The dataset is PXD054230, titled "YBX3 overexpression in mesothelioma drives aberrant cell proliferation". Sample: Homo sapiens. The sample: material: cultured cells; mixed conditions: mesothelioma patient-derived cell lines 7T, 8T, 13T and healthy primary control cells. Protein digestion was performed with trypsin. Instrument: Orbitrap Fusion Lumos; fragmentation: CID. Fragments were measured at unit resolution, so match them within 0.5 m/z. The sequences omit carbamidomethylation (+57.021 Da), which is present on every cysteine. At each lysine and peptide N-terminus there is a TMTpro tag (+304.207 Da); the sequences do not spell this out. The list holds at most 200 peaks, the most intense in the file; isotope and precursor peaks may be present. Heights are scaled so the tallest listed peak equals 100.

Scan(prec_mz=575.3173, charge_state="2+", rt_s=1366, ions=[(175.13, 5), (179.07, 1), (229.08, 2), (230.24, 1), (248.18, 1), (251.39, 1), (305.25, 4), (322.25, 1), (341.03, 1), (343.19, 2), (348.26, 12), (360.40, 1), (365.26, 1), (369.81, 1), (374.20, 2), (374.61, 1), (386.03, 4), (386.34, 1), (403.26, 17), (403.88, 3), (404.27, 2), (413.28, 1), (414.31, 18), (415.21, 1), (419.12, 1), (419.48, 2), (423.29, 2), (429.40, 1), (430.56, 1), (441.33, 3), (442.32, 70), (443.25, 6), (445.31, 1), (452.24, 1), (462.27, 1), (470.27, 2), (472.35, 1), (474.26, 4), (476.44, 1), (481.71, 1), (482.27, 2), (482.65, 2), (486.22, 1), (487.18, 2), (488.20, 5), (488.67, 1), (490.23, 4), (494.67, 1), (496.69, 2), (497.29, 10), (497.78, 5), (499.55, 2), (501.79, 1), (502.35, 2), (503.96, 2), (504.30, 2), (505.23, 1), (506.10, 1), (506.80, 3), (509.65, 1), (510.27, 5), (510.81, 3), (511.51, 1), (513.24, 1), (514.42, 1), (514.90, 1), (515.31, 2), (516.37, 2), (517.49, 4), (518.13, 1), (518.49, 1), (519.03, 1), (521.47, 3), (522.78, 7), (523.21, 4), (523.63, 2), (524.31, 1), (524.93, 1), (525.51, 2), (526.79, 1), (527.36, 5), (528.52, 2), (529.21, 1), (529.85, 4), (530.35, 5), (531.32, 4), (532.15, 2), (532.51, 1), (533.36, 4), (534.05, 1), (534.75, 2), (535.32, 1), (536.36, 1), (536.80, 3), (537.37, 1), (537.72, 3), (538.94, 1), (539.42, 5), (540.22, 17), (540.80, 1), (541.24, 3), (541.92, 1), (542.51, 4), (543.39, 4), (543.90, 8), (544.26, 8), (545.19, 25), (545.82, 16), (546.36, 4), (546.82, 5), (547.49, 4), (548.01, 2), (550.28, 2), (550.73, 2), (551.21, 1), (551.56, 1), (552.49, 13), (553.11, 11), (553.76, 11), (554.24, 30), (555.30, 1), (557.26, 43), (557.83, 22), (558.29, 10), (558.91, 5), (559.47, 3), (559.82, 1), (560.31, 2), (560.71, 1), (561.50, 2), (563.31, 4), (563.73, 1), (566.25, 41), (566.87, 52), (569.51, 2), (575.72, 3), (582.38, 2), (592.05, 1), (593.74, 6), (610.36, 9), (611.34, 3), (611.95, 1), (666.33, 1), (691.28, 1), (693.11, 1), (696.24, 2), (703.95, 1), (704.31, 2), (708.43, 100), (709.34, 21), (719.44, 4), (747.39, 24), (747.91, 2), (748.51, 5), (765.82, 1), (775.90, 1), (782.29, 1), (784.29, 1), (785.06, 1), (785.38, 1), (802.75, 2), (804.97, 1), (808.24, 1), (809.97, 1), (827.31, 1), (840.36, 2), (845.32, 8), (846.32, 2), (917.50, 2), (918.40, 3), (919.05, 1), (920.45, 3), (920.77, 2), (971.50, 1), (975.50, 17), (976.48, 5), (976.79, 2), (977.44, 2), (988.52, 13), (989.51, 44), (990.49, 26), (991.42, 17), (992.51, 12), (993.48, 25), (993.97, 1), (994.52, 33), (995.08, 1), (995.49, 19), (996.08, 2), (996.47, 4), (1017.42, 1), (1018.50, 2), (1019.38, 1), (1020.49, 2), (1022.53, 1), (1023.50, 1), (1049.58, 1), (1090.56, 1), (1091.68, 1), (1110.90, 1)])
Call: HPAHPMR
Match confidence: 85%
Close rivals: anything else, 15%
Molecular formula: C44[13C]7H81N15[15N]2O11S; Calculated monoisotopic mass: 1148.6198 Da; Intensity explained: 32%; Protein: Plectin (PLEC, Q15149); Measured neutral mass: 1148.620 Da; Order not fixed by the main ion series: P5-M6
Fragment ions:
- y1, 175.13
- y3, 403.26
- a1, 414.31
- b1, 442.32
- b1+i, 443.25
- y4-17, 523.21
- b2, 539.42
- y4, 540.22
- precursor-18^2, 566.25
- a3, 582.38
- b3, 610.36
- y6, 708.43
- y6+i, 709.34
- a4, 719.44
- b4, 747.39
- b6, 975.50
- b6+i, 976.48